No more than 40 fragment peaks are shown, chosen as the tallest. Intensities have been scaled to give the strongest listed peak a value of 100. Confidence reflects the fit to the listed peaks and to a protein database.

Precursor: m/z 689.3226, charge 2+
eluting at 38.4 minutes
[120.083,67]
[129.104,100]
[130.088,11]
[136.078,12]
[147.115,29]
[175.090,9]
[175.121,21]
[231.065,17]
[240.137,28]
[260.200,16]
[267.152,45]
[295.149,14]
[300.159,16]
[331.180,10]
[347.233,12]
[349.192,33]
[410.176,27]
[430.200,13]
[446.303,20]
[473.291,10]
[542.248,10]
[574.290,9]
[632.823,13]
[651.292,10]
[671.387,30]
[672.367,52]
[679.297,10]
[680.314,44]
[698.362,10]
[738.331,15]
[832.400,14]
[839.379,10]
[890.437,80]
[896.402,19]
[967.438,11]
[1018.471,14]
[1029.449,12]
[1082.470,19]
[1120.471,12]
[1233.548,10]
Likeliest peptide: DDEKPSLEDW[Oxidation]K, possible, 40%; alternatively something unlisted, possible, 60%
Neutral mass: 1376.631 Da
Fragment annotation:
129.104: y1-H2O
890.437: y7
680.314: precursor-H2O++
349.192: y2
147.115: y1
231.065: b2
1029.449: b9
130.088: y1-NH3
331.180: y2-H2O
574.290: y9++

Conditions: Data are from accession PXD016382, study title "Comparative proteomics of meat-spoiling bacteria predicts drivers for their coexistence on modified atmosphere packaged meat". Experimental condition: material: bacterial cells; medium: meat simulation medium; time: exponential growth phase. Protease: trypsin. Data were collected with HCD fragmentation on Q Exactive HF-X.